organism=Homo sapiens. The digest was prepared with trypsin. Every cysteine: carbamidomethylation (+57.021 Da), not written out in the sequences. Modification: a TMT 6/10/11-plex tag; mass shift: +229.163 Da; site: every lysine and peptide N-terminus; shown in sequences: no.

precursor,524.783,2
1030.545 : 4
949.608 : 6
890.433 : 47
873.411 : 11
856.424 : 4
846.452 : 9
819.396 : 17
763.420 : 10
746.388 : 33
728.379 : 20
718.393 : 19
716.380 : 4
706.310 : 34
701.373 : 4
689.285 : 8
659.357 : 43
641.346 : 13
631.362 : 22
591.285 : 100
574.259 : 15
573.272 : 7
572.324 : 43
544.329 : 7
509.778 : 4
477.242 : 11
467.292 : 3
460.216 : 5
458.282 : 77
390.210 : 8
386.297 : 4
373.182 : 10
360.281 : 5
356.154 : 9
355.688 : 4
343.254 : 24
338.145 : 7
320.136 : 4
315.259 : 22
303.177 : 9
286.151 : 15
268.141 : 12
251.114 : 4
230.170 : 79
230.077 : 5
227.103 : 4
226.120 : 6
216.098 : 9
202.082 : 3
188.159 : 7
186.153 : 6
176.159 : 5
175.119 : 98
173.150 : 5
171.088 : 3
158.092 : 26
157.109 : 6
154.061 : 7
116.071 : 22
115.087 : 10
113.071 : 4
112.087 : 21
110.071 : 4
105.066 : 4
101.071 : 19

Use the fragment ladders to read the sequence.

With a charge of 2+, the precursor at m/z 524.783 amounts to 1047.551 Da as a neutral molecule.

y series | from C-terminus | start H2O + H+ (19.018):
y1 175.119: +156.101 = R
y2 303.177: +128.058 = Q
y3 390.210: +87.033 = S
y4 477.242: +87.032 = S
y5 591.285: +114.043 = N
y6 706.310: +115.025 = D
MH+ - last y ion: 342.25 = L/I with the terminal +229.16

The b series goes from the N-terminus, and its starting value is a proton (1.007):
b1 343.254: +342.247 = L/I with the terminal +229.16
b2 458.282: +115.028 = D
b3 572.324: +114.042 = N
b4 659.357: +87.033 = S
b5 746.388: +87.031 = S
Last b ion to MH+ minus water: 284.16 = a gap that may be Q + R (this step gives no order)

The assignment is LDNSSQR, and calculation gives its mass as 1047.551 Da. The ladders do not distinguish L from I.

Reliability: very strong, 99%
Peak assignments: 175.119 [y1], 303.177 [y2], 390.210 [y3], 477.242 [y4], 591.285 [y5], 706.310 [y6], 343.254 [b1], 458.282 [b2], 572.324 [b3], 659.357 [b4], 746.388 [b5], 157.109 [y1-H2O], 158.092 [y1-NH3], 286.151 [y2-NH3], 373.182 [y3-NH3], 460.216 [y4-NH3], 573.272 [y5-H2O], 574.259 [y5-NH3], 689.285 [y6-NH3], 641.346 [b4-H2O], 728.379 [b5-H2O], 315.259 [a1], 544.329 [a3], 631.362 [a4], 718.393 [a5], 202.082 [NS internal], 216.098 [SQ internal], 230.077 [DN internal], 101.071 [immonium Q], 112.087 [immonium R-NH3], 230.170 [intact tag]